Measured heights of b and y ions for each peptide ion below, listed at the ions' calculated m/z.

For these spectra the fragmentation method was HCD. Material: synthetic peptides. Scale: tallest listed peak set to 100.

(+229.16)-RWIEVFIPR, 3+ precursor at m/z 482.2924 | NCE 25
175.119 32 = y1
193.639 8 = b1^2+
272.172 21 = y2
286.679 7 = b2^2+
343.221 11 = b3^2+
385.256 13 = y3
407.742 72 = b4^2+
457.276 18 = b5^2+
530.811 62 = b6^2+
532.324 59 = y4
587.353 100 = b7^2+
631.393 63 = y5
635.879 13 = b8^2+
760.435 24 = y6
873.519 12 = y7
1060.614 17 = b6

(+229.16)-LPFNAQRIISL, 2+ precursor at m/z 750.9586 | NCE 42
132.102 4 = y1
219.134 9 = y2
343.254 100 = b1
440.307 5 = b2
528.811 20 = b7^2+
585.353 5 = b8^2+
587.375 15 = b3
601.403 6 = y5
641.895 3 = b9^2+
685.411 2 = b10^2+
701.418 19 = b4
729.462 5 = y6
772.456 12 = b5
800.499 6 = y7
900.514 6 = b6
914.542 12 = y8
1061.610 8 = y9
1158.663 80 = y10

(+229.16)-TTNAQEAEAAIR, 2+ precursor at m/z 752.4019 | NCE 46
175.119 100 = y1
288.203 9 = y2
331.218 31 = b1
359.240 10 = y3
430.277 43 = y4
432.266 18 = b2
546.308 58 = b3
559.320 4 = y5
617.346 47 = b4
630.357 22 = y6
745.404 43 = b5
759.400 7 = y7
874.447 31 = b6
887.458 4 = y8
945.484 14 = b7
958.495 9 = y9
1072.538 6 = y10
1074.526 14 = b8
1145.564 4 = b9
1173.586 6 = y11

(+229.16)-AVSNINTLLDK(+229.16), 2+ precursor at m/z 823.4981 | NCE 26
301.207 24 = b1
376.276 100 = y1
400.276 33 = b2
487.308 10 = b3
491.303 18 = y2
601.351 11 = b4
604.387 18 = y3
714.435 22 = b5
717.471 12 = y4
818.518 9 = y5
828.478 10 = b6
929.525 9 = b7
932.561 24 = y6
1042.609 15 = b8
1045.646 10 = y7
1155.693 14 = b9
1159.688 9 = y8
1246.720 28 = y9
1270.720 77 = b10
1345.789 17 = y10

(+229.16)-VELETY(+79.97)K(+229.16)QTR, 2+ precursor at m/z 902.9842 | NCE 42
175.119 41 = y1
276.167 15 = y2
329.239 76 = b1
404.225 11 = y3
458.281 100 = b2
553.284 2 = y6^2+
571.365 28 = b3
674.347 4 = y8^2+
700.408 32 = b4
761.483 9 = y4
765.404 2 = b8^2+
801.456 14 = b5
815.928 4 = b9^2+
1004.513 2 = y5
1044.485 3 = b6
1105.560 6 = y6
1347.687 4 = y8

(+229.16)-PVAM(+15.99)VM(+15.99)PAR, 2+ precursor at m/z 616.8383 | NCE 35
175.119 100 = y1
246.156 1 = y2
327.223 2 = b1
343.209 31 = y3
426.291 38 = b2
490.244 3 = y4
497.328 42 = b3
589.313 9 = y5
644.364 18 = b4
743.432 18 = b5
807.385 2 = y7
890.468 6 = b6
906.454 2 = y8

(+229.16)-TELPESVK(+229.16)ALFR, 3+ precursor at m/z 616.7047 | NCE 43
175.119 72 = y1
322.187 10 = y2
331.218 25 = b1
435.271 7 = y3
460.260 100 = b2
481.821 2 = y6^2+
506.309 12 = y4
525.337 28 = y7^2+
573.345 81 = b3
589.858 3 = y8^2+
638.385 49 = y9^2+
670.397 3 = b4
671.903 29 = b8^2+
694.927 19 = y10^2+
707.421 25 = b9^2+
759.448 7 = y11^2+
763.963 8 = b10^2+
799.440 14 = b5
837.498 10 = b11^2+
863.566 5 = y5
886.472 10 = b6
962.635 2 = y6
985.540 5 = b7
1049.667 6 = y7
1178.709 3 = y8
1275.762 26 = y9

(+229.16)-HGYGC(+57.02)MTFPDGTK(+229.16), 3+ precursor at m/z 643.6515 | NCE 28
322.671 1 = b4^2+
367.229 5 = b1
373.716 65 = y5^2+
376.276 8 = y1
402.687 28 = b5^2+
424.251 2 = b2
447.250 18 = y6^2+
468.207 13 = b6^2+
477.323 5 = y2
518.731 27 = b7^2+
534.345 29 = y3
587.314 5 = b3
592.265 6 = b8^2+
649.372 20 = y4
746.425 100 = y5
804.366 8 = b5
893.493 8 = y6
935.406 5 = b6
994.541 4 = y7
1036.454 9 = b7
1183.523 13 = b8

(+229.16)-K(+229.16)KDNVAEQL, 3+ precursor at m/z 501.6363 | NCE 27
132.102 9 = y1
260.160 12 = y2
358.265 2 = b2^2+
389.203 3 = y3
415.779 5 = b3^2+
460.240 2 = y4
472.800 23 = b4^2+
522.334 76 = b5^2+
557.853 98 = b6^2+
622.374 100 = b7^2+
686.403 41 = b8^2+

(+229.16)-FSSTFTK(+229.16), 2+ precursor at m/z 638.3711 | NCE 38
376.276 98 = y1
377.239 100 = b1
464.271 47 = b2
477.323 74 = y2
551.303 40 = b3
624.392 63 = y3
652.350 53 = b4
725.440 43 = y4
799.419 36 = b5
812.472 39 = y5
899.504 76 = y6

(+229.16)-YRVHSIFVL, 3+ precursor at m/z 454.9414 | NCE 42
132.102 36 = y1
231.170 5 = y2
275.171 7 = b2^2+
324.705 1 = b3^2+
393.234 29 = b1
407.745 5 = y7^2+
436.751 100 = b5^2+
491.323 2 = y4
493.293 37 = b6^2+
549.335 5 = b2
566.827 12 = b7^2+
648.403 1 = b3
785.462 3 = b4
872.494 9 = b5
985.578 4 = b6

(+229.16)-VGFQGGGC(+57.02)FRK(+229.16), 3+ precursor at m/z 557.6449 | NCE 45
329.239 37 = b1
340.226 3 = y3^2+
376.276 100 = y1
386.260 80 = b2
505.774 7 = y7^2+
533.328 59 = b3
569.803 6 = y8^2+
643.337 7 = y9^2+
661.387 21 = b4
671.848 16 = y10^2+
718.409 11 = b5
775.430 12 = b6
832.451 14 = b7
896.497 3 = y5
953.519 4 = y6
992.482 7 = b8
1010.540 23 = y7
1138.599 12 = y8
1139.551 10 = b9
1342.689 19 = y10

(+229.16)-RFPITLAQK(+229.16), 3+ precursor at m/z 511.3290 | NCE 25
193.639 10 = b1^2+
252.671 15 = y2^2+
267.173 14 = b2^2+
288.189 16 = y3^2+
315.700 4 = b3^2+
344.731 9 = y4^2+
372.242 24 = b4^2+
376.276 67 = y1
386.271 7 = b1
395.255 5 = y5^2+
422.766 50 = b5^2+
479.308 85 = b6^2+
500.324 5 = y7^2+
504.334 97 = y2
514.826 84 = b7^2+
533.340 3 = b2
573.858 3 = y8^2+
575.371 100 = y3
578.856 36 = b8^2+
743.477 9 = b4
789.503 26 = y5
844.524 13 = b5
957.608 9 = b6
999.640 10 = y7
1028.645 5 = b7

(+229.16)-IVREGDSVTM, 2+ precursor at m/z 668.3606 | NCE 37
150.058 14 = y1
251.106 23 = y2
343.254 11 = b1
392.748 2 = b5^2+
442.323 12 = b2
450.261 100 = b6^2+
493.777 32 = b7^2+
543.311 13 = b8^2+
593.835 17 = b9^2+
598.424 1 = b3
784.488 1 = b5
894.399 3 = y8
899.515 20 = b6
986.547 14 = b7
993.467 9 = y9
1085.615 6 = b8
1186.663 2 = b9